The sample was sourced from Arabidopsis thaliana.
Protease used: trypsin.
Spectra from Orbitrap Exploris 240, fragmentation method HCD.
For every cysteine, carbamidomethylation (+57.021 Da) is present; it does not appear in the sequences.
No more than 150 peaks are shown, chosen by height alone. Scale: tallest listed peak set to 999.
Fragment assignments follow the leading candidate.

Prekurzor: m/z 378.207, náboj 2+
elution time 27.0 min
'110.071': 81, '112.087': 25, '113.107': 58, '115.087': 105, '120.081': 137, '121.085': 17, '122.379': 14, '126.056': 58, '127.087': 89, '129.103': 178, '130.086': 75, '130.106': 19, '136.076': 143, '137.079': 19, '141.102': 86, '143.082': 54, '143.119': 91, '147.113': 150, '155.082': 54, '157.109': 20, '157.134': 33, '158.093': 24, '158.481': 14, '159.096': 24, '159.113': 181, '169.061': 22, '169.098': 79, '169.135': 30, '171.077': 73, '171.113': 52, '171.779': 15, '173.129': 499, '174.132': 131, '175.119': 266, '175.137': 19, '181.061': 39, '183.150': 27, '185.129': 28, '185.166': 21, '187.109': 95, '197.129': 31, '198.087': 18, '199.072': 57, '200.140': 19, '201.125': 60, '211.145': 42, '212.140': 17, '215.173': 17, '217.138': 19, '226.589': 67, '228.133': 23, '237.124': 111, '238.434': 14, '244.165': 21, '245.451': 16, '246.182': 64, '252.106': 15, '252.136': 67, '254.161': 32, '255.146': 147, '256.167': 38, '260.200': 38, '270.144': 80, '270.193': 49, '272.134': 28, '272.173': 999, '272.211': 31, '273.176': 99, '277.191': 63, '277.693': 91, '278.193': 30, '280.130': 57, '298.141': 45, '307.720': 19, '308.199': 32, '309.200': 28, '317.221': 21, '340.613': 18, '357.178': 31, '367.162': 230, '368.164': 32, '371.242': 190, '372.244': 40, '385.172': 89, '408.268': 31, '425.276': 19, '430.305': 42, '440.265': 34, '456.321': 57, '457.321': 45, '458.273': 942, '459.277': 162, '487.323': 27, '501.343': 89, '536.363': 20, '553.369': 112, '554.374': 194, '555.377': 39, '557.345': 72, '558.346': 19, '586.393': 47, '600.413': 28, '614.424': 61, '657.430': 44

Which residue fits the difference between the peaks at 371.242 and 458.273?
Spacing 87.031 -> serine (S), residue mass 87.032.

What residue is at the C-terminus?
R, arginine.

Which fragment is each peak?
175.119: y1+ +R, 272.173: y2+ +P, 371.242: y3+ +V, 458.273: y4+ +S, 557.345: y5+ +V, 199.072: b2+ +[Gln->pyro-Glu]-QS, 298.141: b3+ +V, 385.172: b4+ +S, 157.109: y1-H2O+, 158.093: y1-NH3+, 254.161: y2-H2O+, 255.146: y2-NH3+, 440.265: y4-H2O+, 181.061: b2-H2O+, 280.130: b3-H2O+, 367.162: b4-H2O+, 171.077: a2+, 270.144: a3+, 357.178: a4+, 159.113: int SV-CO, 169.098: int SV-H2O, 169.135: int VP-CO, 187.109: int SV, 197.129: int VP, 112.087: imm R-NH3, 273.176: y2+ 13C, 368.164: b4-H2O+ 13C, 372.244: y3+ 13C, 459.277: y4+ 13C, 558.346: y5+ 13C

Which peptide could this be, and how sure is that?
[Gln->pyro-Glu]-QSVSVPR
Est. probability: 0.99
Runners-up: none

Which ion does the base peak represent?
The signal at m/z 272.173 corresponds to y2+, namely the last 2 residues (PR), charge 1+.

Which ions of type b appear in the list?
b2, b3 and b4.

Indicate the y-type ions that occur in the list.
y1, y2, y3, y4 and y5.